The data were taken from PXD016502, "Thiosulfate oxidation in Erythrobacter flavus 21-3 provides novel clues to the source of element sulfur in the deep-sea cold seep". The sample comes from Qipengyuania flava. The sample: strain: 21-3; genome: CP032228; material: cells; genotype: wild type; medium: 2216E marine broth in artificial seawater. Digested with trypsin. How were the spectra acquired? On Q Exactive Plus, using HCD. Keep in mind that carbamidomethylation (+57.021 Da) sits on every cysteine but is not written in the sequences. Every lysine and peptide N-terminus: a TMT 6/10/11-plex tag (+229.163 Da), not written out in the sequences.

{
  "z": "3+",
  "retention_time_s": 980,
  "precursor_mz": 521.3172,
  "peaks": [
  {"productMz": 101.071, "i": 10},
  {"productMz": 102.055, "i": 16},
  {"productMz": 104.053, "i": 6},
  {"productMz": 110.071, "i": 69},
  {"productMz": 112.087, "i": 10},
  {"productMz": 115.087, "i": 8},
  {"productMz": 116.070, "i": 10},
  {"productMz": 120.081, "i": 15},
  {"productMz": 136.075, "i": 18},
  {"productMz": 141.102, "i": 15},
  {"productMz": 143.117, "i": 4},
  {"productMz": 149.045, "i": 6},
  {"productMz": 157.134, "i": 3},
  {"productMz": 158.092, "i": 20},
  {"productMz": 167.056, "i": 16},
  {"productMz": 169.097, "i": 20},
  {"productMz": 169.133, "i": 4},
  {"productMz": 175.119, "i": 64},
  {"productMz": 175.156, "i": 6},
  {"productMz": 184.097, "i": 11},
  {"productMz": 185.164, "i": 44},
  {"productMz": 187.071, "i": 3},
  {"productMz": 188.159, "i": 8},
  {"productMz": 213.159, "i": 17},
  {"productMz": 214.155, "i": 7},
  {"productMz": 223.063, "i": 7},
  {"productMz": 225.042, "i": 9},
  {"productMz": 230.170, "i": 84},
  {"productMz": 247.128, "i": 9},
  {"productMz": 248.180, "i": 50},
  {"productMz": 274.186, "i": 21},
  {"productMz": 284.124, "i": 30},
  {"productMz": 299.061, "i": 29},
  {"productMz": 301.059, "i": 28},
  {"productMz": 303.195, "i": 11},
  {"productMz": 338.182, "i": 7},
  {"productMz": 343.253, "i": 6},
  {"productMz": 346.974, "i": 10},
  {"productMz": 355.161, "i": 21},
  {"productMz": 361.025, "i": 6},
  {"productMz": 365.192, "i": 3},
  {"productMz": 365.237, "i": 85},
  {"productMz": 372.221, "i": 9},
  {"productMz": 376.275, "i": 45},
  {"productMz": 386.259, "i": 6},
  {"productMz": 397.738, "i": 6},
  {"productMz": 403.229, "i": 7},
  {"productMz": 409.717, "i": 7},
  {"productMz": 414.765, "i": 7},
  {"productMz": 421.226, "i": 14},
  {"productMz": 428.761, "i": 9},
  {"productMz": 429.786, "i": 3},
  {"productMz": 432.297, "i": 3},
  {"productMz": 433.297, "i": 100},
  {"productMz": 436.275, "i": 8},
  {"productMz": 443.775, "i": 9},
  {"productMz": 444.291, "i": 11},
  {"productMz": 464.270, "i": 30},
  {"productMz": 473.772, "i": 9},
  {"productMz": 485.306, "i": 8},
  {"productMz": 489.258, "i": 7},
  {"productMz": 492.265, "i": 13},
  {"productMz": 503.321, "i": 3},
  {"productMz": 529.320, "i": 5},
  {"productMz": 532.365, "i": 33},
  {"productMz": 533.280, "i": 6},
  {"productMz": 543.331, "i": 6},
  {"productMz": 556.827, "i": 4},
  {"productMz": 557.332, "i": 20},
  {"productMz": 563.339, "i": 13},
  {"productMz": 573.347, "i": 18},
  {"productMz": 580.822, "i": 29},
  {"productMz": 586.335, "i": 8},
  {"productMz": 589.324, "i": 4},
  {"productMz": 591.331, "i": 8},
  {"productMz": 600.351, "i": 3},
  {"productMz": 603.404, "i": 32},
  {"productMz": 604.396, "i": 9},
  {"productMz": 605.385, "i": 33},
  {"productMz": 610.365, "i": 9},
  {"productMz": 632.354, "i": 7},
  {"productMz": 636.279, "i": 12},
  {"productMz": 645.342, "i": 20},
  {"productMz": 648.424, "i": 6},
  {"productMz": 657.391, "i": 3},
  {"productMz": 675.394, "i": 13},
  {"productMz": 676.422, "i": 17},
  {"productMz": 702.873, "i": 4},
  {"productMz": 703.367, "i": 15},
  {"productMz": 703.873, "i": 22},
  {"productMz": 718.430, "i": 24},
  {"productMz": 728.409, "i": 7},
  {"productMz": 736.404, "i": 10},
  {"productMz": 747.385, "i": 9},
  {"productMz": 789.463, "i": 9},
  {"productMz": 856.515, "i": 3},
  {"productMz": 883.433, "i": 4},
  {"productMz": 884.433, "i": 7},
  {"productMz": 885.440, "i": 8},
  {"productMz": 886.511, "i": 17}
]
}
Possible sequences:
- LVYAPADAVGK: very high
Calculated mass: 1560.9281 Da
Share of listed intensity explained: 30%
Bonds covered: 9 of 10
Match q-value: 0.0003
Measured neutral mass: 1560.930 Da
Order taken from the database: V2-Y3
Marked peaks:
* 136.08 = imm Y
* 230.17 = cleaved tag
* 284.12 = internal PAD
* 343.25 = b1
* 355.16 = internal APAD
* 376.28 = y1
* 433.30 = y2
* 532.37 = y3
* 603.40 = y4
* 605.39 = b3
* 648.42 = a4
* 676.42 = b4
* 718.43 = y5
* 789.46 = y6
* 886.51 = y7